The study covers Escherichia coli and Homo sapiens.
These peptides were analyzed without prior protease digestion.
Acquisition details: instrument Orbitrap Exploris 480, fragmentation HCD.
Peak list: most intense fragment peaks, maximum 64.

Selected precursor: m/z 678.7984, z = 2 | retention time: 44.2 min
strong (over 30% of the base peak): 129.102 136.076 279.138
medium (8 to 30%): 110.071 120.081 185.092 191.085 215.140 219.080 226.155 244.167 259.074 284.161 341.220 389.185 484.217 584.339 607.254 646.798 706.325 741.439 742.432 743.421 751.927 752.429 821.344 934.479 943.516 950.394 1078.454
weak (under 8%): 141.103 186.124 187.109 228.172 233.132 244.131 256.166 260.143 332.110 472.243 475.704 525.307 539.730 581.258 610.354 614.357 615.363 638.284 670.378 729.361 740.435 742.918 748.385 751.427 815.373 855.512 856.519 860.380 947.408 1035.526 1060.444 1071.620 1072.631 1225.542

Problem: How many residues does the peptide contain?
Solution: A total of 11 residues.

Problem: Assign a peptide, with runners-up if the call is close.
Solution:
1) MSMKEVDEQM(+15.99)L | 99%

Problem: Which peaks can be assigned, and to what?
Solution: 191.085 -> a2, 215.140 -> y2-CH4SO, 219.080 -> b2, 279.138 -> y2, 332.110 -> b3-H2O, 389.185 -> y3-H2O, 472.243 -> y4-CH4SO, 475.704 -> b8(2+), 539.730 -> b9(2+), 607.254 -> b5, 646.798 -> precursor-CH4SO(2+), 706.325 -> b6, 815.373 -> y7-CH4SO, 821.344 -> b7, 950.394 -> b8, 1060.444 -> b9-H2O, 1078.454 -> b9, 1225.542 -> y10

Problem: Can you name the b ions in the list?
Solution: b2, b5, b6, b7, b8 and b9.

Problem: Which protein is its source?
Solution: Tubulin beta-3 chain (TUBB3, Q13509, Homo sapiens), residues 321 to 331; number of other genes with the same peptide: 6.

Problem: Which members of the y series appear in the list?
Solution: y2 and y10.